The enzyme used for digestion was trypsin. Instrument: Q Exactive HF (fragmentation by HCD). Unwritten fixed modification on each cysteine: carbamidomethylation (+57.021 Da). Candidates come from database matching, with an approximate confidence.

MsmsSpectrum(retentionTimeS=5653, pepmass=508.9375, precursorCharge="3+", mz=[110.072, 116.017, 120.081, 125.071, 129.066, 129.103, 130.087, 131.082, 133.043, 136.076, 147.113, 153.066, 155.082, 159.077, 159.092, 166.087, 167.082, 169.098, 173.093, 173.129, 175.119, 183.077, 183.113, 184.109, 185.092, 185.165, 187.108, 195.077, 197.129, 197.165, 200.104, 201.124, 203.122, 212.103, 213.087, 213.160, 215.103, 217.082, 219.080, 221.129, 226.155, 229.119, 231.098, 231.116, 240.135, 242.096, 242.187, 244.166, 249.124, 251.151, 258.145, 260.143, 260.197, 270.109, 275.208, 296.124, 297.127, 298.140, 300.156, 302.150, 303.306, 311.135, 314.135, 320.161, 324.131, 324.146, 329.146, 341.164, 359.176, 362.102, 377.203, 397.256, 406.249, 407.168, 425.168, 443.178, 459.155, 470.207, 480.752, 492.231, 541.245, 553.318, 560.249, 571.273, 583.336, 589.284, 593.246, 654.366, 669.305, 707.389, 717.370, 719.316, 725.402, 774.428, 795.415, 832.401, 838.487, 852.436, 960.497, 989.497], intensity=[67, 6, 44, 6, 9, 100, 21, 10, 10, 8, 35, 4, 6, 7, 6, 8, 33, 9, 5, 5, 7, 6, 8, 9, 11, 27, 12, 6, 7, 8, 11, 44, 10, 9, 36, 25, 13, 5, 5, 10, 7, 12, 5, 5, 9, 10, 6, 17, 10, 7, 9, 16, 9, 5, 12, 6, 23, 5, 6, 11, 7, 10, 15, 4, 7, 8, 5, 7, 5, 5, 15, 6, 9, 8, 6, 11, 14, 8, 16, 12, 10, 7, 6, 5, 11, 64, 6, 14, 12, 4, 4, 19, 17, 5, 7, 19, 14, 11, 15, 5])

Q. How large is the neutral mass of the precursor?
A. 1523.791 Da = 3 × (m/z − 1.00728).

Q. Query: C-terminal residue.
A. Lysine (K).

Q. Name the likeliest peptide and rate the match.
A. QMVEAQLATFMKK [99%]

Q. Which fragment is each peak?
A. 147.113 is y1 +K, 275.208 is y2 +K, 406.249 is y3 +M, 553.318 is y4 +F, 654.366 is y5 +T, 725.402 is y6 +A, 838.487 is y7 +L, 359.176 is b3 +QMV, 129.103 is y1-H2O, 130.087 is y1-NH3, 707.389 is y6-H2O, 242.096 is b2-H2O, 341.164 is b3-H2O, 470.207 is b4-H2O, 541.245 is b5-H2O, 669.305 is b6-H2O, 120.081 is Imm-F

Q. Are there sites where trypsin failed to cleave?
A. No cut occurred after K12, so the count is 1.